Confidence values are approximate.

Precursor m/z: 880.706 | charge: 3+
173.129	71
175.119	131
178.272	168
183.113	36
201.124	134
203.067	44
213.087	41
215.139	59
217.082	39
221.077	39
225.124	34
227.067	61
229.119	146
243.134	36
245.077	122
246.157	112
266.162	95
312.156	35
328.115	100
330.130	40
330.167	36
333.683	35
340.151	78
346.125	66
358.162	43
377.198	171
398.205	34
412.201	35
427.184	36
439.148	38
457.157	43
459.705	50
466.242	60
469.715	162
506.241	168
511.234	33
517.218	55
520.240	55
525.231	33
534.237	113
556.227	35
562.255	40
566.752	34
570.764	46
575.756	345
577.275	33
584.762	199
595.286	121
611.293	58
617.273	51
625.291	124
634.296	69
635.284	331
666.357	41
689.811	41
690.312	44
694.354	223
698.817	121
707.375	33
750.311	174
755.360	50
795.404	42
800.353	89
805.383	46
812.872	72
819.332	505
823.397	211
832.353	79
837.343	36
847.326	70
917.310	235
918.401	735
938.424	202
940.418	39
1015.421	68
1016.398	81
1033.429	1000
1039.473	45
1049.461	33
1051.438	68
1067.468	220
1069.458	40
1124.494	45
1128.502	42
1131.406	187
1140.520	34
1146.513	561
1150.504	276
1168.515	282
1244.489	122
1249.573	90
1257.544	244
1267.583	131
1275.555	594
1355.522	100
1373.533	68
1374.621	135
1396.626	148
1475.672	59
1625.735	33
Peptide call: HKAEEVEDETVELDVS(ph)DEEMAR
Certainty: almost certain
Calculated mass: 2639.0946 Da
Explained intensity: 86%
Neutral mass: 2639.096 Da
Fragment matches: 173.129 internal TV-CO; 175.119 y(1)+; 183.113 internal TV-H2O; 201.124 internal TV; 215.139 internal EL-CO; 217.082 internal ED-CO; 225.124 internal EL-H2O; 227.067 internal ED-H2O; 229.119 internal EV; 243.134 internal EL; 245.077 internal ED; 246.157 y(2)+; 266.162 b(2)+; 312.156 internal ETV-H2O; 328.115 internal DET-H2O; 330.130 internal AEE; 330.167 internal ETV; 340.151 internal EEV-H2O; 346.125 internal DET; 358.162 internal EEV; 377.198 y(3)+; 412.201 b(7)++; 459.705 y(8)-H3PO4++; 466.242 b(4)+; 469.715 b(8)++; 506.241 y(4)+; 517.218 y(9)-H3PO4++; 525.231 b(9)-H2O++; 534.237 b(9)++; 575.756 b(10)-H2O++; 577.275 b(5)-H2O+; 584.762 b(10)++; 595.286 b(5)+; 617.273 y(5)-H2O+; 625.291 b(11)-H2O++; 634.296 b(11)++; 635.284 y(5)+; 666.357 a(6)+; 689.811 b(12)-H2O++; 690.312 b(12)-H2O++ iso1; 694.354 b(6)+; 698.817 b(12)++; 750.311 y(6)+; 755.360 b(13)++; 795.404 a(7)+; 805.383 b(7)-H2O+; 812.872 b(14)++; 819.332 y(7)-H3PO4+; 823.397 b(7)+; 917.310 y(7)+; 918.401 y(8)-H3PO4+; 938.424 b(8)+; 1033.429 y(9)-H3PO4+; 1039.473 a(9)+; 1049.461 b(9)-H2O+; 1067.468 b(9)+; 1131.406 y(9)+; 1140.520 a(10)+; 1146.513 y(10)-H3PO4+; 1150.504 b(10)-H2O+; 1168.515 b(10)+; 1244.489 y(10)+; 1249.573 b(11)-H2O+; 1267.583 b(11)+; 1275.555 y(11)-H3PO4+; 1355.522 y(11)-H2O+; 1373.533 y(11)+; 1374.621 y(12)-H3PO4+; 1396.626 b(12)+; 1475.672 y(13)-H3PO4+

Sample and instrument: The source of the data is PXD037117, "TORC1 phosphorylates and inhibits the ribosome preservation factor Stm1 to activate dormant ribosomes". Species listed for the study: Saccharomyces cerevisiae and Homo sapiens. Experimental condition: extract: phosphopeptides (Fe(III)-IMAC enrichment). Acquired on Orbitrap Fusion Lumos.